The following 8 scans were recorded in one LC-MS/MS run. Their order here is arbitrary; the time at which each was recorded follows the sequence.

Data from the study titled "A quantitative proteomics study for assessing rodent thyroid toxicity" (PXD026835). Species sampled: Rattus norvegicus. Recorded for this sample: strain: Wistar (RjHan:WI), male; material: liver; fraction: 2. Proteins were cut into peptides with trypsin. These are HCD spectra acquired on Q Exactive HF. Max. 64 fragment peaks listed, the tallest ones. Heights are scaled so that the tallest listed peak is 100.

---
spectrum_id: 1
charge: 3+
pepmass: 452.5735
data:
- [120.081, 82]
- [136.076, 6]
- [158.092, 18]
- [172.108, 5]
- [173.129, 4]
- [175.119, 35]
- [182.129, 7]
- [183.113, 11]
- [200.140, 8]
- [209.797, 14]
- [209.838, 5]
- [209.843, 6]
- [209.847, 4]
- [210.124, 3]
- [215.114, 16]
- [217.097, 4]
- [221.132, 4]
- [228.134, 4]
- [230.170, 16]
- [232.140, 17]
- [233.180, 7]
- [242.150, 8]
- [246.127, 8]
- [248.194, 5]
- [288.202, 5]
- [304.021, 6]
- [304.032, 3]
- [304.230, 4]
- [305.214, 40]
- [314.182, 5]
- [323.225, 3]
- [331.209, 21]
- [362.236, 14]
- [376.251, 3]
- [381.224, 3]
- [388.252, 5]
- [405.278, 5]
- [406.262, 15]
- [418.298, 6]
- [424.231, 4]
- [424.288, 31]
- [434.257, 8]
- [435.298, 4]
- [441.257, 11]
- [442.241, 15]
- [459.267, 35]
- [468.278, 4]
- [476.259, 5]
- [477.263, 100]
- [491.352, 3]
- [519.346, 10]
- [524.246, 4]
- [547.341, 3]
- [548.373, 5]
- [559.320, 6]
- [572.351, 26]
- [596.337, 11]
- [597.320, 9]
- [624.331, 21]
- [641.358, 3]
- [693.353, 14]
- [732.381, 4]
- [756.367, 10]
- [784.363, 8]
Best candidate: [TMTpro]-GDFC[Carbamidomethyl]IQVGR
Posterior probability: 0.99
Ions assigned:
175.119	y1+
232.140	y2+
331.209	y3+
459.267	y4+
572.351	y5+
732.381	y6+
362.236	b1+
477.263	b2+
624.331	b3+
784.363	b4+
158.092	y1-NH3+
215.114	y2-NH3+
314.182	y3-NH3+
441.257	y4-H2O+
442.241	y4-NH3+
596.337	a3+
756.367	a4+
200.140	internal QV-CO
228.134	internal QV
242.150	internal IQ
120.081	imm F
305.214	intact tag
Elution time: 64.6 minutes

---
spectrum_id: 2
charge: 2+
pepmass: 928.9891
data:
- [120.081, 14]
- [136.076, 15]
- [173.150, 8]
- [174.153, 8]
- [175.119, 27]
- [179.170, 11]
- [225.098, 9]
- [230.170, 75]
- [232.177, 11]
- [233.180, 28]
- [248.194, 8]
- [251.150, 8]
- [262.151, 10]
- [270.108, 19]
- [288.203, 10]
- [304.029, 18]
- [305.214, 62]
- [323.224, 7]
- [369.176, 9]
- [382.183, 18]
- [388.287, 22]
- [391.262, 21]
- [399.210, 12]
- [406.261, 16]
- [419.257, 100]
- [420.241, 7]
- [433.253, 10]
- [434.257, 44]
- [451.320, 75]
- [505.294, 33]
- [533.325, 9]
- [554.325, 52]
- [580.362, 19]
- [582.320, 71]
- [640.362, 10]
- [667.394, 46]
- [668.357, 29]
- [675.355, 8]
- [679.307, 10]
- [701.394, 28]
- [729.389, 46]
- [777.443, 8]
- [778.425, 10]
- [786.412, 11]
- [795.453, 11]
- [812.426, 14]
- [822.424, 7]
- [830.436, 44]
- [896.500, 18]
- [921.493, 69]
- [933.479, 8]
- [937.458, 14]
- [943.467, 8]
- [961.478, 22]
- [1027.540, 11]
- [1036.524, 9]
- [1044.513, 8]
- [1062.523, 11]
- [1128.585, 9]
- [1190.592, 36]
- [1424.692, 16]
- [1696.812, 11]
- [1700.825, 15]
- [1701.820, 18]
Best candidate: [TMTpro]-NYFTMTQSEK[TMTpro]
Posterior probability: 0.99
Ions assigned:
451.320	y1+
580.362	y2+
667.394	y3+
795.453	y4+
896.500	y5+
1027.540	y6+
1128.585	y7+
419.257	b1+
582.320	b2+
729.389	b3+
830.436	b4+
961.478	b5+
1062.523	b6+
1190.592	b7+
777.443	y4-H2O+
778.425	y4-NH3+
812.426	b4-H2O+
943.467	b5-H2O+
1044.513	b6-H2O+
391.262	a1+
554.325	a2+
701.394	a3+
933.479	a5+
120.081	imm F
136.076	imm Y
305.214	intact tag
Elution time: 69.2 minutes

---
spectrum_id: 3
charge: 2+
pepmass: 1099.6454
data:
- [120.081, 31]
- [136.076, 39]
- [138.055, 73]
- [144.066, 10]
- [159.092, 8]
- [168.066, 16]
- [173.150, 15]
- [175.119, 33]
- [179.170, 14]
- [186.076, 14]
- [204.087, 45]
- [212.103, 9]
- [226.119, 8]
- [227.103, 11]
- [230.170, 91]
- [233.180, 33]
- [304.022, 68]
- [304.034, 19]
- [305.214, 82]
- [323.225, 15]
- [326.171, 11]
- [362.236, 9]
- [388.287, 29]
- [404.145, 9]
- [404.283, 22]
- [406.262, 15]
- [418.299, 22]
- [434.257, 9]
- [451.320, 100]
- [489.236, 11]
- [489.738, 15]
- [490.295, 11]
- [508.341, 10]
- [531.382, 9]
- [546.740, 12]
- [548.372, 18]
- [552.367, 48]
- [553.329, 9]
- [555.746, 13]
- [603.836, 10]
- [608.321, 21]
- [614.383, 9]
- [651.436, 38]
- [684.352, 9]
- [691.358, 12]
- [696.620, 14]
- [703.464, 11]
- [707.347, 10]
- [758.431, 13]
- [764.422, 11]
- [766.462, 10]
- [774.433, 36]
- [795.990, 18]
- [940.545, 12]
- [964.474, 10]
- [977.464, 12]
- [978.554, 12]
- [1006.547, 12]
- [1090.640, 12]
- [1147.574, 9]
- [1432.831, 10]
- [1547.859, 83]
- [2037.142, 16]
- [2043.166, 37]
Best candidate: [TMTpro]-TSDRLETVILDVTK[TMTpro]
Posterior probability: 0.99
Ions assigned:
451.320	y1+
552.367	y2+
651.436	y3+
766.462	y4+
795.990	y11++
406.262	b1+
608.321	b3+
764.422	b4+
1006.547	b6+
603.836	b8++
1432.831	b10+
1547.859	b11+
774.433	b11++
978.554	a6+
1090.640	precursor-H2O++
305.214	intact tag
Elution time: 89.4 minutes

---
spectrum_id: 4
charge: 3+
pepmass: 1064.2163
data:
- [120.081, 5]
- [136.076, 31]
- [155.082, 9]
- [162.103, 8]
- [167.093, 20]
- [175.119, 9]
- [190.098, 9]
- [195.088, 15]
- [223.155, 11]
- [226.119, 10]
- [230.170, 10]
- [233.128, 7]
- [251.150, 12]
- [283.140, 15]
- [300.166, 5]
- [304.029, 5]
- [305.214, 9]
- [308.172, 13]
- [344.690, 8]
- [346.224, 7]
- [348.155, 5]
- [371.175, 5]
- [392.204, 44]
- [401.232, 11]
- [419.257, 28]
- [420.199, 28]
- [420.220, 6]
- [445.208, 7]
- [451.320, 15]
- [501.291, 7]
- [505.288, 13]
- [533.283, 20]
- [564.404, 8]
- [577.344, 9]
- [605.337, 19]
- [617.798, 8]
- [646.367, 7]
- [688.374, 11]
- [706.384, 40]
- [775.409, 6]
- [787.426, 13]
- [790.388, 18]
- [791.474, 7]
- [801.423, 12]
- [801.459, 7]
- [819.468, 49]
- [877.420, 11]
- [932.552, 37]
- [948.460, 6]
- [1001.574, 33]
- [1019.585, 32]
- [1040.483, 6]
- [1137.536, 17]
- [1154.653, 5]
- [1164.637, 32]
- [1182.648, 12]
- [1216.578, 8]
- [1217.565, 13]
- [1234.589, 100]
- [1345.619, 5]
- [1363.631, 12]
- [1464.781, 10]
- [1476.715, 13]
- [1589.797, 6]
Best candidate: [TMTpro]-NWTLLSYPGAGHLIEPPYSPLC[Carbamidomethyl]SASR
Posterior probability: 0.99
Ions assigned:
175.119	y1+
420.220	y4+
790.388	y7+
877.420	y8+
1040.483	y9+
1137.536	y10+
1234.589	y11+
617.798	y11++
1363.631	y12+
1476.715	y13+
1589.797	y14+
419.257	b1+
605.337	b2+
706.384	b3+
819.468	b4+
932.552	b5+
1019.585	b6+
1182.648	b7+
1464.781	b11+
801.423	b12++
1216.578	y11-H2O+
1217.565	y11-NH3+
1345.619	y12-H2O+
688.374	b3-H2O+
801.459	b4-H2O+
1001.574	b6-H2O+
1164.637	b7-H2O+
577.344	a2+
791.474	a4+
1154.653	a7+
155.082	internal PG
167.093	internal GH-CO
195.088	internal GH
223.155	internal HL-CO
226.119	internal PGA
251.150	internal HL
283.140	internal PGAG
308.172	internal GHL
348.155	internal SYP
371.175	internal PLC[Carbamidomethyl]
420.199	internal PGAGH
445.208	internal PPYS
533.283	internal PGAGHL
136.076	imm Y
305.214	intact tag
Elution time: 105.2 minutes

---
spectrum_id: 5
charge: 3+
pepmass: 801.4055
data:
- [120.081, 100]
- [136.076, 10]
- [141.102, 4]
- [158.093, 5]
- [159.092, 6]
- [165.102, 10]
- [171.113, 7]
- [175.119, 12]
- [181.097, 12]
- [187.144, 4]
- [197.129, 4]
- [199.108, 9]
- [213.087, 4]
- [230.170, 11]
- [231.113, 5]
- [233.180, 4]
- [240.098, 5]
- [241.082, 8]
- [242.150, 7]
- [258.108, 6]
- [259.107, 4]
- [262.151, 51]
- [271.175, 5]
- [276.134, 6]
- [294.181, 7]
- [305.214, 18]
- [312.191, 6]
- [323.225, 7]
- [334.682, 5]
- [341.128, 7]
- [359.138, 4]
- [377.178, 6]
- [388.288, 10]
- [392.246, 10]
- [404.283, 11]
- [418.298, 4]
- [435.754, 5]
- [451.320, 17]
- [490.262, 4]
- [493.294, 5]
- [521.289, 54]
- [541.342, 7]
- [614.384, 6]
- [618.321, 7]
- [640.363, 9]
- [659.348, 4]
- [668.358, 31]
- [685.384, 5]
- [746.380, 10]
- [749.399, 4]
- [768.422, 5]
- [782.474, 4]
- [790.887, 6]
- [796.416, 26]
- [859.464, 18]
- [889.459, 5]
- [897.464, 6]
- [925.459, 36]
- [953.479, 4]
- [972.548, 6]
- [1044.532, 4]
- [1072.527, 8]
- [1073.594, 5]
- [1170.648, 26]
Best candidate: [TMTpro]-SEFQEFC[Carbamidomethyl]PTILQQLDSR
Posterior probability: 0.99
Ions assigned:
175.119	y1+
262.151	y2+
377.178	y3+
490.262	y4+
618.321	y5+
746.380	y6+
859.464	y7+
972.548	y8+
1073.594	y9+
1170.648	y10+
392.246	b1+
521.289	b2+
668.358	b3+
796.416	b4+
925.459	b5+
1072.527	b6+
158.093	y1-NH3+
493.294	a2+
640.363	a3+
768.422	a4+
897.464	a5+
1044.532	a6+
171.113	internal PT-CO
181.097	internal PT-H2O
199.108	internal PT
240.098	internal QE-H2O
242.150	internal LQ
258.108	internal QE
276.134	internal FQ
294.181	internal PTI-H2O
312.191	internal PTI
341.128	internal C[Carbamidomethyl]PT-H2O
359.138	internal C[Carbamidomethyl]PT
120.081	imm F
305.214	intact tag
Elution time: 105.3 minutes

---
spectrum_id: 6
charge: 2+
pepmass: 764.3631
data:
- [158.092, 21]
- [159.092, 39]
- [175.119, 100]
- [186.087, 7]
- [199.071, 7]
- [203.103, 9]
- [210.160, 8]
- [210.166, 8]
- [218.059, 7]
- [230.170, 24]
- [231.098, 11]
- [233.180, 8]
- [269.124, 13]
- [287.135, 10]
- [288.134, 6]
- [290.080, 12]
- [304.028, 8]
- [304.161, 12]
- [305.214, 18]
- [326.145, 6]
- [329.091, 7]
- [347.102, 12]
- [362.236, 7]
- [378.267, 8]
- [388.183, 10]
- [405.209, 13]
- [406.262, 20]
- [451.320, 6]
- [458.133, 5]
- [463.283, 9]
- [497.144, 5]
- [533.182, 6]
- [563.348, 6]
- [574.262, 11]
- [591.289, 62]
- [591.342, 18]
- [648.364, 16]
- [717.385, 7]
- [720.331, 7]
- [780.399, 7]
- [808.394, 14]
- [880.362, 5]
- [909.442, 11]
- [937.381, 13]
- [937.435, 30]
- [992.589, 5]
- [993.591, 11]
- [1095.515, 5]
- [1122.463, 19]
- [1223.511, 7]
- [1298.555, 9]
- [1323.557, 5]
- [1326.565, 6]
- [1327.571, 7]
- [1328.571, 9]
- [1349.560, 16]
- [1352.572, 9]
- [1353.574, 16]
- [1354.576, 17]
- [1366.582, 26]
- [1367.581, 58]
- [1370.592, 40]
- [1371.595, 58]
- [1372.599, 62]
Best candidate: [TMTpro]-TGQGC[Carbamidomethyl]EWTER
Posterior probability: 0.99
Ions assigned:
175.119	y1+
304.161	y2+
405.209	y3+
591.289	y4+
720.331	y5+
880.362	y6+
937.381	y7+
1122.463	y9+
406.262	b1+
463.283	b2+
591.342	b3+
648.364	b4+
808.394	b5+
937.435	b6+
158.092	y1-NH3+
287.135	y2-NH3+
388.183	y3-NH3+
574.262	y4-NH3+
378.267	a1+
563.348	a3+
780.399	a5+
909.442	a6+
186.087	internal GQ
203.103	internal TE-CO
218.059	internal GC[Carbamidomethyl]
231.098	internal TE
288.134	internal WT
290.080	internal C[Carbamidomethyl]E
329.091	internal GC[Carbamidomethyl]E-H2O
347.102	internal GC[Carbamidomethyl]E
533.182	internal GC[Carbamidomethyl]EW
159.092	imm W
305.214	intact tag
Elution time: 41.0 minutes

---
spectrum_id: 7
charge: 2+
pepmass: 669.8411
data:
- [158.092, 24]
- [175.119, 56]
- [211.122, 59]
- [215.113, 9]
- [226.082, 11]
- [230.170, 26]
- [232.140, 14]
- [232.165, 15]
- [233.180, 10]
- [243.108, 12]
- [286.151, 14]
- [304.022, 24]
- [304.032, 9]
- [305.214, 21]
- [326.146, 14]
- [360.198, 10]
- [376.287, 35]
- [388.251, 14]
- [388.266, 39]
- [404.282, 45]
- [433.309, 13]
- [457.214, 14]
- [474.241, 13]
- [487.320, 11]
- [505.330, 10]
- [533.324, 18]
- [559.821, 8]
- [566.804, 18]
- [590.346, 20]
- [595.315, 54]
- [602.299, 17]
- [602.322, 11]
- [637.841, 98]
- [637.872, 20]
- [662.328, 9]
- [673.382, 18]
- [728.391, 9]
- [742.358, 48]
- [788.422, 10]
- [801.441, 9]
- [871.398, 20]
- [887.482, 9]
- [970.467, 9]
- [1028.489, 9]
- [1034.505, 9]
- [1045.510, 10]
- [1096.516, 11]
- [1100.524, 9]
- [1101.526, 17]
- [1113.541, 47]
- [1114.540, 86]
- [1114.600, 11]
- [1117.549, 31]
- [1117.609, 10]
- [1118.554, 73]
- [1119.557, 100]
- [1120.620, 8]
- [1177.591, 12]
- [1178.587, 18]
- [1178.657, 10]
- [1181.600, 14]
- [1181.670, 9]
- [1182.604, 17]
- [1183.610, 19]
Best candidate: [TMTpro]-VEGM[Oxidation]QNQGR
Posterior probability: 0.99
Ions assigned:
175.119	y1+
232.140	y2+
360.198	y3+
474.241	y4+
602.299	y5+
404.282	b1+
533.324	b2+
590.346	b3+
158.092	y1-NH3+
215.113	y2-NH3+
457.214	y4-NH3+
742.358	y7-CH4SO+
871.398	y8-CH4SO+
673.382	b4-CH4SO+
801.441	b5-CH4SO+
376.287	a1+
505.330	a2+
637.841	precursor-CH4SO++
305.214	intact tag
Elution time: 21.3 minutes

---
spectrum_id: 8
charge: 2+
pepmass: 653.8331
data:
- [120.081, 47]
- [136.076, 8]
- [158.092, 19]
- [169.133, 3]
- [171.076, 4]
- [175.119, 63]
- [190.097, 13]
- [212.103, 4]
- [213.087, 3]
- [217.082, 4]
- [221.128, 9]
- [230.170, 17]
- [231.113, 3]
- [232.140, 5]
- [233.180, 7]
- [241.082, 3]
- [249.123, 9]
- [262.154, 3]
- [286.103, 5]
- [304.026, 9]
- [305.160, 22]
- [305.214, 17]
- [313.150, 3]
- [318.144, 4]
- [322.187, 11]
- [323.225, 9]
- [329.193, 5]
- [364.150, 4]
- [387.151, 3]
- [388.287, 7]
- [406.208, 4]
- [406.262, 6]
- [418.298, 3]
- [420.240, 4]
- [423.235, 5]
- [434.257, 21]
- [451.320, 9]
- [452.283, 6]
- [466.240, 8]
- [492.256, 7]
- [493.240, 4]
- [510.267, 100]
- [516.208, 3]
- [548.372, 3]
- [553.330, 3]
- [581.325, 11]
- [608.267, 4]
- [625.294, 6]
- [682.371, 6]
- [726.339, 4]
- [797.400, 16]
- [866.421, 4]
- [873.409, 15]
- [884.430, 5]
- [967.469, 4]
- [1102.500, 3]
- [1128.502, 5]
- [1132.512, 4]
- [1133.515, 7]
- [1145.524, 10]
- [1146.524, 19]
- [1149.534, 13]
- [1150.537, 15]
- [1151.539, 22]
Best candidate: [TMTpro]-EFTDSTFR
Posterior probability: 0.99
Ions assigned:
175.119	y1+
322.187	y2+
423.235	y3+
510.267	y4+
625.294	y5+
313.150	y5++
726.339	y6+
873.409	y7+
434.257	b1+
581.325	b2+
682.371	b3+
797.400	b4+
884.430	b5+
158.092	y1-NH3+
305.160	y2-NH3+
406.208	y3-NH3+
492.256	y4-H2O+
493.240	y4-NH3+
608.267	y5-NH3+
866.421	b5-H2O+
967.469	b6-H2O+
406.262	a1+
553.330	a2+
217.082	internal TD
221.128	internal FT-CO
231.113	internal FT-H2O
249.123	internal FT
364.150	internal FTD
120.081	imm F
305.214	intact tag
Elution time: 57.9 minutes